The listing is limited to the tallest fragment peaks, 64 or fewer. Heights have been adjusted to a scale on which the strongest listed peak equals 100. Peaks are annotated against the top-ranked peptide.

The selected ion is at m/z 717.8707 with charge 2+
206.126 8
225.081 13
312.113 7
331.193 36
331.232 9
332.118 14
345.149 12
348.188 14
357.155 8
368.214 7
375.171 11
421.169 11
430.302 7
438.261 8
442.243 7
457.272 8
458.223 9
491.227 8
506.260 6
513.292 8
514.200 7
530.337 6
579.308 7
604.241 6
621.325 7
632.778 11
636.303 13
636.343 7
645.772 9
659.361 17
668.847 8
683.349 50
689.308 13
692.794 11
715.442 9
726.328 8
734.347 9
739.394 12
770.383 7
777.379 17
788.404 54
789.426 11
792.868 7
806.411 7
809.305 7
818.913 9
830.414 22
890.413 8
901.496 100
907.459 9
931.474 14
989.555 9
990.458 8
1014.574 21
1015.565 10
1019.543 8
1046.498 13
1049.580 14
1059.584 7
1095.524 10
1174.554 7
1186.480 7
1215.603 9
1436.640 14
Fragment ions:
* 331.193 = y3 +PSK
* 659.361 = y6 +NTL
* 788.404 = y7 +E
* 901.496 = y8 +L
* 1014.574 = y9 +L
* 421.169 = b4
* 890.413 = b8
* 770.383 = y7-H2O
* 442.243 = y8-H2O^2+
* 348.188 = internal SFL
Sequences that fit:
1. ADSFLLENTLPSK (confidence 0.90)
Chemical formula: C64H103N15O22
Calculated monoisotopic mass: 1433.7402 Da
Organism: Mus musculus
Measured neutral mass: 1433.727 Da
Residues whose order the peaks leave open: A1-F4, T9-L10, P11-K13

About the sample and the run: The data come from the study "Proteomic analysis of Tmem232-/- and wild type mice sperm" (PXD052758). Organism(s): Mus musculus. Conditions of this sample: material: sperm from caudal epididymis; time: 8 weeks old; multiplexed genotypes: Tmem232 knockout and wild type. The protease here was trypsin. The data come from timsTOF Pro. Multiply charged fragments may be listed at their singly charged m/z, since the data were charge-deconvoluted.